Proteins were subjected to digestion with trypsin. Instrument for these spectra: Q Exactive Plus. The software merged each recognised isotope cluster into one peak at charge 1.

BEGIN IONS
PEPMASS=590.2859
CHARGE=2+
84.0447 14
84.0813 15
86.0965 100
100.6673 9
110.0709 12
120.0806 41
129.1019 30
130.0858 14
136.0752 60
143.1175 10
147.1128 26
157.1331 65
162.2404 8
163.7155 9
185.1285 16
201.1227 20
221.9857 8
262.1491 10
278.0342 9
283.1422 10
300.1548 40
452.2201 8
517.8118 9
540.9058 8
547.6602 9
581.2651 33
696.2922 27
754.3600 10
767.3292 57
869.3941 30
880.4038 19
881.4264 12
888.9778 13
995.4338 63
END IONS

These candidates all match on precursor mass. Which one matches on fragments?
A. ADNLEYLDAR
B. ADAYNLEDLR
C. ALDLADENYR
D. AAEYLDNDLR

ALDLADENYR, candidate C. How many b and y ions match? 0 for A, 0 for B, 8 for C and 0 for D.

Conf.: 99%
Fragment assignments: 84.0447 imm E-H2O | 86.0965 imm L/I | 136.0752 imm Y | 157.1331 a_2 | 185.1285 b_2 | 300.1548 b_3 | 452.2201 y_3 | 581.2651 y_4 | 696.2922 y_5 | 767.3292 y_6 | 880.4038 y_7 | 995.4338 y_8